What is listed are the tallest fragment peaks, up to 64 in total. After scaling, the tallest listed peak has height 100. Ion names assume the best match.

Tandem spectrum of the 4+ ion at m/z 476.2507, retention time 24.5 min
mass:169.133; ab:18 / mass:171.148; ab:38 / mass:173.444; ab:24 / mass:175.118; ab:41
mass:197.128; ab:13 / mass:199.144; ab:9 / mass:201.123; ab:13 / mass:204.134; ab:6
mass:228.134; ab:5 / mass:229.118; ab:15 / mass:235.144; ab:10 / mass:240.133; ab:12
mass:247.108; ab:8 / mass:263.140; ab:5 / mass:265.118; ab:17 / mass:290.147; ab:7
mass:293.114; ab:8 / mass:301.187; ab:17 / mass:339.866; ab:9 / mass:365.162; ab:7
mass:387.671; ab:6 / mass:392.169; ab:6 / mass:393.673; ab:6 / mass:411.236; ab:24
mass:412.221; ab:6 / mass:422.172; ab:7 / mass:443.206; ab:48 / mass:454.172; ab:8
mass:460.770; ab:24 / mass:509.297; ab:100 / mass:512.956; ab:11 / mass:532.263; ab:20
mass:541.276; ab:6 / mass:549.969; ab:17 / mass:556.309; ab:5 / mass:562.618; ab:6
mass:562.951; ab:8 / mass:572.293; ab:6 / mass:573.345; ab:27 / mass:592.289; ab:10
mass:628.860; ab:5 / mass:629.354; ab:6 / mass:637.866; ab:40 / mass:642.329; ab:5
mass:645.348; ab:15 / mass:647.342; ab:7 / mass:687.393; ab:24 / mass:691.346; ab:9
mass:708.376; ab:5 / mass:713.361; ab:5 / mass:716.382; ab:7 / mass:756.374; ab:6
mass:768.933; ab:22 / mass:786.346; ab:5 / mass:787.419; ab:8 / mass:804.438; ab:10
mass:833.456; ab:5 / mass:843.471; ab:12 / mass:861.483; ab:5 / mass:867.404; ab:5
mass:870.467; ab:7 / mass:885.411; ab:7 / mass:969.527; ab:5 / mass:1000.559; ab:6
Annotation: 175.118 y1 +R | 290.147 y2 +D | 708.376 y5 +VYR | 411.236 y6^2 +I | 460.770 y7^2 +V | 509.297 y8^2 +P | 339.866 y8^3 | 573.345 y9^2 +K | 637.866 y10^2 +E | 687.393 y11^2 +V | 768.933 y12^2 +Y | 512.956 y12^3 | 199.144 b2 +VV | 885.411 b7 | 443.206 b7^2 | 647.342 b11^2 | 592.289 y4-NH3 | 691.346 y5-NH3 | 804.438 y6-NH3 | 1000.559 y8-NH3 | 628.860 y10-H2O^2 | 629.354 y10-NH3^2 | 867.404 b7-H2O | 532.263 b9-H2O^2 | 171.148 a2 | 169.133 PV-CO internal | 197.128 PV internal | 201.123 VE-CO internal | 229.118 VE internal | 235.144 YV-CO internal | 263.140 YV internal
Best candidate: VVEYVEKPVIVYRDR and a calcium ion in place of two protons (+37.947 Da), position not fixed by the fragments
Reliability: 90%
Organism: Fusobacterium nucleatum | Measured neutral mass: 1900.974 Da

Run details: In terms of species, the sample is from Fusobacterium nucleatum subsp. nucleatum ATCC 23726. The sample: strain: ATCC 23726. Cleavage enzyme: trypsin. MS2 spectra: HCD, acquired on Orbitrap Fusion.